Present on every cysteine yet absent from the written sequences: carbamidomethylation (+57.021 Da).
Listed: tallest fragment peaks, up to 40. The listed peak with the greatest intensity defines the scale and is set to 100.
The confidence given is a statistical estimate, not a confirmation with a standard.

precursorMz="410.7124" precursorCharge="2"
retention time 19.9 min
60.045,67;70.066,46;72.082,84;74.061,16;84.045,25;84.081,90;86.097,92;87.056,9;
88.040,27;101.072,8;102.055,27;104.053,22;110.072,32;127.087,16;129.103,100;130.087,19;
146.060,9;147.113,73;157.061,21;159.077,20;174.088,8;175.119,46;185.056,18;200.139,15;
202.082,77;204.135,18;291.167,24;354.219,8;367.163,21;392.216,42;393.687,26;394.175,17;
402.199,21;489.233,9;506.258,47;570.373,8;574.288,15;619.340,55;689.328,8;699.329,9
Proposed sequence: SNLNTSGK [very high, 99%]
Mods: none | Chemical formula: C32H57N11O14 | Monoisotopic mass: 819.4086 Da | Precursor error: +1.9 ppm | Matched intensity: 61% | Backbone bonds with an ion: 6 of 7 | Order taken from the database: S1-N2
Explained peaks:
y1 147.113
y2 204.135
y3 291.167
y4 392.216
y5 506.258
y6 619.340
b2 202.082
y1-H2O 129.103
y1-NH3 130.087
y5-NH3 489.233
b2-NH3 185.056
a1 60.045
a2 174.088
parent-NH3²⁺ 402.199
imm. T 74.061
imm. K-NH3 84.081
imm. L/I 86.097
imm. N 87.056

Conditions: The biological source of the sample is Homo sapiens. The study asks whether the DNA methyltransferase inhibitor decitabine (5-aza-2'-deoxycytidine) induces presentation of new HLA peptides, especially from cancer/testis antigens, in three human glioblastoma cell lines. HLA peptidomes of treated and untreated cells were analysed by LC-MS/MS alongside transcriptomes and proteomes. Note that fragmentation was by HCD.